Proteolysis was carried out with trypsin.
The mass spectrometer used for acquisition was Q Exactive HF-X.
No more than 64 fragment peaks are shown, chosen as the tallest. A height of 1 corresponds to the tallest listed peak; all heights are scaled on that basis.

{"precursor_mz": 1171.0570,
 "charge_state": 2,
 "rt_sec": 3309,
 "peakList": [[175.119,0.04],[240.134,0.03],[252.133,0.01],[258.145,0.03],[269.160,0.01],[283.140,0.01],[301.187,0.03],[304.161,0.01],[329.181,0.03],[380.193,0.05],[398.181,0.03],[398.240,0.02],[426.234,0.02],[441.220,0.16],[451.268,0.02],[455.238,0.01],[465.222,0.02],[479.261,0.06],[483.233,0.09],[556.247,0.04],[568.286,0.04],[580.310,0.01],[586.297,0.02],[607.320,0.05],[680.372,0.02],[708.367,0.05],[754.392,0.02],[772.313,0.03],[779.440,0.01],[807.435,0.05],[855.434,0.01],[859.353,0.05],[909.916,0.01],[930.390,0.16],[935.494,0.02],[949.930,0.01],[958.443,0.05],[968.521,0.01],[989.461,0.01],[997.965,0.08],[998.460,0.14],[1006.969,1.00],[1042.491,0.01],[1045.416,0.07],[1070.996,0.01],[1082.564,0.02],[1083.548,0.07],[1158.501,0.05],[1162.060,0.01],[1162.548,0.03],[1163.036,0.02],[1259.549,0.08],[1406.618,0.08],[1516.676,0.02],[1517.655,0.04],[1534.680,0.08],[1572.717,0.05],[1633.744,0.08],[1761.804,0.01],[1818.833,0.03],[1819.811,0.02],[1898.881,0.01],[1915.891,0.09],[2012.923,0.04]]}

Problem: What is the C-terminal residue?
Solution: R, that is, arginine.

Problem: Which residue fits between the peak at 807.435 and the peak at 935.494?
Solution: Delta = 128.059; match: glutamine (Q) (residue mass 128.059).

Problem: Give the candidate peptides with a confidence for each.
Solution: LSGAPPGQVQFTLN(deam)ASSEDHER (prob. 99%)

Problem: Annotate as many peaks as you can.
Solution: 1006.97 -> y18++ | 441.22 -> y3 | 930.39 -> y8 | 998.46 -> y18-NH3++ | 1915.89 -> y17 | 1534.68 -> y13 | 1406.62 -> y12 | 1633.74 -> y14 | 1259.55 -> y11 | 997.97 -> y18-H2O++ | 1045.42 -> y9 | 479.26 -> PPGQV internal | 380.19 -> PPGQ internal | 958.44 -> y17++ | 708.37 -> b8 | 807.44 -> b9 | 1158.50 -> y10 | 607.32 -> PPGQVQ internal | 859.35 -> y7 | 1517.66 -> y13-NH3 | 2012.92 -> y18 | 175.12 -> y1 | 556.25 -> y4 | 301.19 -> a4 | 240.13 -> b3-H2O | 1818.83 -> y16 | 1162.55 -> precursor-NH3++ | 258.15 -> b3 | 329.18 -> b4 | 398.24 -> a5 | 426.23 -> b5 | 935.49 -> b10 | 1082.56 -> b11 | 1516.68 -> y13-H2O | 680.37 -> a8 | 304.16 -> y2 | 909.92 -> y16++ | 1761.80 -> y15 | 1162.06 -> precursor-H2O++ | 580.31 -> b7 | 949.93 -> y17-NH3++ | 252.13 -> PPG internal | 1042.49 -> y19++ | 779.44 -> a9 | 283.14 -> PGQ internal | 1071.00 -> y20++

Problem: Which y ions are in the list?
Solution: y1, y2, y3, y4, y7, y8, y9, y10, y11, y12, y13, y14, y15, y16, y17, y18, y19 and y20.

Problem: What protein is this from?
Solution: Intercellular adhesion molecule 1 (ICAM1, Q9ERF7), residues 342 to 363.